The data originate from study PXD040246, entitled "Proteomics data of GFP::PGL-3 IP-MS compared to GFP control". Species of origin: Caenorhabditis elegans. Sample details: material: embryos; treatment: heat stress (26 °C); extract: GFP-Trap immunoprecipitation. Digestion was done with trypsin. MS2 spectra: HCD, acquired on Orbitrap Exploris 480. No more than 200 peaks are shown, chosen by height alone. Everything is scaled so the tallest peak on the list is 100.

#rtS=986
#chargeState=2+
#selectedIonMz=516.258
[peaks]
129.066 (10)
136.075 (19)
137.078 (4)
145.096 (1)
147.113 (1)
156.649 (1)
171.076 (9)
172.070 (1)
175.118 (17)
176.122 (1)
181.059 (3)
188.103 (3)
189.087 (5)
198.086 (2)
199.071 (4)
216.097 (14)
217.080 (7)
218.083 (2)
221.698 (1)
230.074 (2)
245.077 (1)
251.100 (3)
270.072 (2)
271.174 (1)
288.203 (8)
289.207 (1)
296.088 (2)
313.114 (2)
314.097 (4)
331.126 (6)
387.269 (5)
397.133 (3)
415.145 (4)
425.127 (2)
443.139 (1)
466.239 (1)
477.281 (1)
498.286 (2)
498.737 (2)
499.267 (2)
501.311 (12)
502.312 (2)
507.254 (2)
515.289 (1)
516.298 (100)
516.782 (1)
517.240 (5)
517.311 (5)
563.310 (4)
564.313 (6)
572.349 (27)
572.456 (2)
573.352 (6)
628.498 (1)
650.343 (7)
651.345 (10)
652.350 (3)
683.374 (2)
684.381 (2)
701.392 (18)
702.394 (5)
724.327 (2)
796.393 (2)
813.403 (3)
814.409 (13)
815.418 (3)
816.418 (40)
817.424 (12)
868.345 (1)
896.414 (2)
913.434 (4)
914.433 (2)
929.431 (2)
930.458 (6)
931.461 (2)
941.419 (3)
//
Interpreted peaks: 175.12 y1; 288.20 y2; 387.27 y3; 501.31 y4; 572.35 y5; 701.39 y6; 816.42 y7; 930.46 y8; 216.10 b2; 331.13 b3; 271.17 y2-NH3; 683.37 y6-H2O; 913.43 y8-NH3; 198.09 b2-H2O; 199.07 b2-NH3; 313.11 b3-H2O; 314.10 b3-NH3; 443.14 b4-NH3; 188.10 a2; 507.25 parent-H2O^2+; 217.08 internal DE-CO; 245.08 internal DE; 176.12 y1 isotope; 218.08 internal DE-CO isotope; 289.21 y2 isotope; 502.31 y4 isotope; 573.35 y5 isotope; 702.39 y6 isotope; 817.42 y7 isotope; 914.43 y8-NH3 isotope; 931.46 y8 isotope
Peptide candidates:
  TNDEANVIR (prob. 99%)
Monoisotopic mass: 1030.5043 Da; Matched intensity: 46%; Measured neutral mass: 1030.501 Da; Stretches of unproven order: none